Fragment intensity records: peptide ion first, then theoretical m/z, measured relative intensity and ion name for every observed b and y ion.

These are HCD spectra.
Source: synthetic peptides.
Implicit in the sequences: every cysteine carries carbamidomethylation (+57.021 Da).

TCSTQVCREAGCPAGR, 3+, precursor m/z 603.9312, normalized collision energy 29
• 175.119 — 2 (y1)
• 262.086 — 11 (b2)
• 349.118 — 2 (b3)
• 400.230 — 5 (y4)
• 487.235 — 2 (y9^2)
• 560.261 — 2 (y5)
• 567.251 — 13 (y10^2)
• 616.785 — 11 (y11^2)
• 617.282 — 9 (y6)
• 680.814 — 14 (y12^2)
• 688.320 — 1 (y7)
• 731.338 — 18 (y13^2)
• 774.854 — 100 (y14^2)
• 854.869 — 9 (y15^2)

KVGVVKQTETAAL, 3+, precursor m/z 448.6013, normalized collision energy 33
• 132.102 — 100 (y1)
• 203.139 — 26 (y2)
• 228.171 — 9 (b2)
• 285.192 — 2 (b3)
• 370.245 — 2 (b7^2)
• 384.261 — 13 (b4)
• 420.769 — 3 (b8^2)
• 431.237 — 1 (y8^2)
• 483.329 — 16 (b5)
• 485.290 — 4 (b9^2)
• 535.814 — 6 (b10^2)
• 571.332 — 12 (b11^2)
• 606.851 — 4 (b12^2)
• 611.424 — 3 (b6)
• 739.482 — 3 (b7)
• 969.573 — 3 (b9)

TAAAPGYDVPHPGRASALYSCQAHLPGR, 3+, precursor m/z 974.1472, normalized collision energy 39
• 173.092 — 100 (b2)
• 175.119 — 37 (y1)
• 244.129 — 83 (b3)
• 315.166 — 8 (b4)
• 329.193 — 42 (y3)
• 442.277 — 8 (y4)
• 579.336 — 8 (y5)
• 920.965 — 18 (y17^2)
• 1025.495 — 8 (y9)
• 1038.021 — 22 (y19^2)
• 1087.555 — 19 (y20^2)
• 1188.558 — 10 (y10)
• 1303.638 — 10 (y24^2)

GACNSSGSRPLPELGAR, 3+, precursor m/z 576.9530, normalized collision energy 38
• 129.066 — 29 (b2)
• 175.119 — 55 (y1)
• 246.156 — 4 (y2)
• 289.096 — 11 (b3)
• 303.178 — 10 (y3)
• 321.682 — 6 (y6^2)
• 416.262 — 40 (y4)
• 504.801 — 4 (y9^2)
• 545.304 — 6 (y5)
• 576.828 — 61 (y11^2)
• 620.344 — 83 (y12^2)
• 642.357 — 50 (y6)
• 663.860 — 100 (y13^2)
• 720.881 — 98 (y14^2)
• 800.897 — 62 (y15^2)
• 852.494 — 61 (y8)

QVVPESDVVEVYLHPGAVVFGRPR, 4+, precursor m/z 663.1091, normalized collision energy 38
• 175.119 — 4 (y1)
• 228.134 — 100 (b2)
• 272.172 — 7 (y2)
• 316.685 — 1 (y5^2)
• 327.203 — 7 (b3)
• 366.219 — 1 (y6^2)
• 398.228 — 1 (y11^3)
• 415.753 — 1 (y7^2)
• 424.255 — 3 (b4)
• 428.273 — 1 (y3)
• 451.272 — 1 (y8^2)
• 479.783 — 3 (y9^2)
• 485.294 — 4 (y4)
• 523.300 — 1 (y14^3)
• 528.309 — 33 (y10^2)
• 596.839 — 11 (y11^2)
• 632.360 — 4 (y17^3)
• 632.363 — 4 (y5)
• 653.381 — 4 (y12^2)
• 731.431 — 3 (y6)
• 734.912 — 9 (y13^2)
• 755.357 — 1 (b7)
• 784.446 — 10 (y14^2)
• 830.500 — 2 (y7)
• 848.968 — 10 (y15^2)
• 898.502 — 10 (y16^2)
• 901.537 — 2 (y8)
• 948.036 — 5 (y17^2)
• 958.558 — 3 (y9)
• 1005.550 — 2 (y18^2)
• 1049.066 — 7 (y19^2)
• 1055.611 — 24 (y10)
• 1082.536 — 1 (b10)
• 1113.587 — 4 (y20^2)
• 1162.113 — 1 (y21^2)
• 1192.670 — 4 (y11)
• 1305.754 — 1 (y12)

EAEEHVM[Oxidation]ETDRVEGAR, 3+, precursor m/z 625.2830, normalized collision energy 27
• 175.119 — 17 (y1)
• 201.087 — 25 (b2)
• 303.178 — 12 (y3)
• 330.130 — 14 (b3)
• 344.198 — 30 (y6^2)
• 452.236 — 15 (y8^2)
• 516.757 — 12 (y9^2)
• 590.275 — 63 (y10^2)
• 639.809 — 76 (y11^2)
• 695.299 — 21 (b6)
• 708.338 — 100 (y12^2)
• 772.860 — 85 (y13^2)
• 837.381 — 59 (y14^2)
• 872.900 — 15 (y15^2)

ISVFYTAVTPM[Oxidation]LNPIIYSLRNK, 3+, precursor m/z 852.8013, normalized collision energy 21
• 201.123 — 11 (b2)
• 300.192 — 12 (b3)
• 447.260 — 15 (b4)
• 447.264 — 15 (y7^2)
• 552.332 — 3 (y9^2)
• 609.354 — 1 (y10^2)
• 610.324 — 11 (b5)
• 711.371 — 5 (b6)
• 780.436 — 10 (y6)
• 782.408 — 9 (b7)
• 787.940 — 78 (y13^2)
• 838.464 — 95 (y14^2)
• 881.477 — 8 (b8)
• 887.998 — 82 (y15^2)
• 893.520 — 2 (y7)
• 923.516 — 60 (y16^2)
• 974.040 — 100 (y17^2)
• 982.524 — 4 (b9)
• 1055.572 — 58 (y18^2)
• 1103.657 — 5 (y9)
• 1129.106 — 37 (y19^2)
• 1178.640 — 7 (y20^2)
• 1222.156 — 6 (y21^2)